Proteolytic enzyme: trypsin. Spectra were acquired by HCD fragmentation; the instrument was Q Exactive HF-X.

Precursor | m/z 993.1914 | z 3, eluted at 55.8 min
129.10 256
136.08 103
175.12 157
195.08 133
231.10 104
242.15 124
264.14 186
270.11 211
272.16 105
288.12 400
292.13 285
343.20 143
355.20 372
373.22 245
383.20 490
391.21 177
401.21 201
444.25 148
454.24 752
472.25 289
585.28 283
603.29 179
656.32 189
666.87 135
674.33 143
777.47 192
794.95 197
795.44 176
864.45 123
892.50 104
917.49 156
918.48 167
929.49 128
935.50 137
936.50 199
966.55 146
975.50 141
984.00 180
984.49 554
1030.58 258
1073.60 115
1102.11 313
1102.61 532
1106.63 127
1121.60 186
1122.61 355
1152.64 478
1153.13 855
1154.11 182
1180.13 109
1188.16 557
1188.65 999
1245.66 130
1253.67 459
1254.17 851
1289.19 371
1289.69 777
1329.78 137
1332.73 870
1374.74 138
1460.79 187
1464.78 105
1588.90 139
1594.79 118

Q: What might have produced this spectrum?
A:
1. ETGLAMATGSQSAAIKQPELTDTFQIIR [secure, 99%]

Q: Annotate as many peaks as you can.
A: 175.12 (y1+ +R); 777.47 (y6+); 892.50 (y7+ +D); 1106.63 (y9+ +LT); 1332.73 (y11+ +PE); 666.87 (y11++); 1460.79 (y12+ +Q); 1588.90 (y13+ +K); 794.95 (y13++); 1073.60 (y19++); 1102.11 (y20++ +G); 1152.64 (y21++ +T); 1188.16 (y22++ +A); 1253.67 (y23++ +M); 1289.19 (y24++ +A); 231.10 (b2+ +ET); 288.12 (b3+ +G); 401.21 (b4+ +L); 472.25 (b5+ +A); 603.29 (b6+ +M); 674.33 (b7+ +A); 270.11 (b3-H2O+); 383.20 (b4-H2O+); 454.24 (b5-H2O+); 585.28 (b6-H2O+); 656.32 (b7-H2O+); 984.49 (b20-NH3++); 373.22 (a4+); 444.25 (a5+); 242.15 (int. QI); 272.16 (int. TGL); 343.20 (int. TGLA); 1102.61 (y20++ iso1); 1153.13 (y21++ iso1); 1254.17 (y23++ iso1); 1289.69 (y24++ iso1)